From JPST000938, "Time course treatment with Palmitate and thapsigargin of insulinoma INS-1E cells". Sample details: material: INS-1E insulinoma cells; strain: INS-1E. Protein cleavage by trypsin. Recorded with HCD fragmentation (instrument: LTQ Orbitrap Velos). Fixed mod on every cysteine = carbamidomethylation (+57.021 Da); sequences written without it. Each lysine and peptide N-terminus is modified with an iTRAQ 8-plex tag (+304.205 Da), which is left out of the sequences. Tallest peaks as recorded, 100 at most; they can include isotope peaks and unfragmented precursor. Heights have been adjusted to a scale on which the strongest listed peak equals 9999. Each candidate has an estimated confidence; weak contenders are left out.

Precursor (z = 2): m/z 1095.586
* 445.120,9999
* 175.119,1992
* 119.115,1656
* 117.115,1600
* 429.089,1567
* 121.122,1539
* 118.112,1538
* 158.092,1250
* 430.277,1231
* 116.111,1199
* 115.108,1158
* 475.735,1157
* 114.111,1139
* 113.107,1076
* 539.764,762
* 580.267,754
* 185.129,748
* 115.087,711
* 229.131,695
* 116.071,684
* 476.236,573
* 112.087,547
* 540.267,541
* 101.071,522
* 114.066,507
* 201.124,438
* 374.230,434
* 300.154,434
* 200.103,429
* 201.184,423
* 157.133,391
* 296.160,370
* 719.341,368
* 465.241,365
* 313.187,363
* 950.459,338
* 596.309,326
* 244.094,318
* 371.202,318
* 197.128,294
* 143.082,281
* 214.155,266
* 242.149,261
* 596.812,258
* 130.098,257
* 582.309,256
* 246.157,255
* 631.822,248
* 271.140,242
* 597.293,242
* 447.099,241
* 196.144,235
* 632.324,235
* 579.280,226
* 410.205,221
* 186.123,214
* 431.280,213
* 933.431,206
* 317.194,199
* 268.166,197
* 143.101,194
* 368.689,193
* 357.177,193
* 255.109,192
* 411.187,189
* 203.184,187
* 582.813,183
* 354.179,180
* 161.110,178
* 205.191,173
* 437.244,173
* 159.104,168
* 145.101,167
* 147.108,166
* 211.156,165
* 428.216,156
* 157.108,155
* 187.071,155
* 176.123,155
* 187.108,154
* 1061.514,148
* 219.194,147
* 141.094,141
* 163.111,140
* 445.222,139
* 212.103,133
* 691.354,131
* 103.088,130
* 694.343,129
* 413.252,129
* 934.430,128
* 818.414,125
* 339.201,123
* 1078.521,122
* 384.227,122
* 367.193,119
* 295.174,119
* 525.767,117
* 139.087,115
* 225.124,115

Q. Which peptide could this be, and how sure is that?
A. CDRVDQLAAQLADLAAR
Assignment confidence: 99%

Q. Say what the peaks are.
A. y1 at 175.119, y2 at 246.157, y3 at 317.194, y4 at 430.277, b1 at 465.241, b2 at 580.267, b5 at 950.459, b6 at 1078.521, b8^2 at 631.822, y1-H2O at 157.108, y1-NH3 at 158.092, y2-NH3 at 229.131, y4-NH3 at 413.252, b3-NH3 at 719.341, b4-NH3 at 818.414, b5-NH3 at 933.431, b6-NH3 at 1061.514, a1 at 437.244, AAQ internal at 271.140, LAD internal at 300.154, QLA internal at 313.187, DQL internal at 357.177, DRV internal at 371.202, QLAA internal at 384.227, DQLA internal at 428.216, imm(Q) at 101.071, imm(R-NH3) at 112.087, reporter ion at 113.107, reporter ion at 114.111, reporter ion at 115.108, reporter ion at 116.111, reporter ion at 117.115, reporter ion at 118.112, reporter ion at 119.115, reporter ion at 121.122, y1 M+1 at 176.123, y4 M+1 at 431.280, b8^2 M+1 at 632.324, b5-NH3 M+1 at 934.430

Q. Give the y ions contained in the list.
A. y1, y2, y3 and y4.

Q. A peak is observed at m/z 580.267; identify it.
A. The ion observed at m/z 580.267 is b2. It represents the first 2 residues (CD), charge 1+.